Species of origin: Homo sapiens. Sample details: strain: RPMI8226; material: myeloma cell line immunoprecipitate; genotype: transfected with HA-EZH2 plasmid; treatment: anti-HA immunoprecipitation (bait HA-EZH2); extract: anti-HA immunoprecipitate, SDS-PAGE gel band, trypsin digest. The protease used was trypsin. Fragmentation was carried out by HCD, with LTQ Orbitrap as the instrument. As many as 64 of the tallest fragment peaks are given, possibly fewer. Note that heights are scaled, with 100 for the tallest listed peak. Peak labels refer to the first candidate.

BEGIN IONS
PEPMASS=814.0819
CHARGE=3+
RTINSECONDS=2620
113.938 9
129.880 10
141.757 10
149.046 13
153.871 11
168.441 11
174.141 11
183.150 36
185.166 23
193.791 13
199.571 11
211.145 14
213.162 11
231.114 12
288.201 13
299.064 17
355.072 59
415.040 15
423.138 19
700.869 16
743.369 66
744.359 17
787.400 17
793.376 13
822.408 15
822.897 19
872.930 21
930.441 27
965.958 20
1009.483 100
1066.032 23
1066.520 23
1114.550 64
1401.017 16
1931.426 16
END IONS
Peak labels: y13++ 700.869 | y16++ 822.408 | y17++ 872.930 | y18++ 930.441 | y19++ 965.958 | y20++ 1009.483 | y21++ 1066.032 | y22++ 1114.550 | y22+++ 743.369 | b2 213.162 | a2 185.166 | int(LP-CO) 183.150 | int(LP) 211.145
First choice: VLPLSADTAGDRPPDSLTASNQSK, probability 90%
Mods: none; Monoisotopic mass: 2439.2241 Da; Bonds covered: 8 of 23; Source protein: Cysteine protease ATG4A (ATG4A, Q8WYN0); Organism: Homo sapiens; Measured neutral mass: 2439.224 Da; Order not shown by the fragments: V1-L2, A9-D11, R12-K24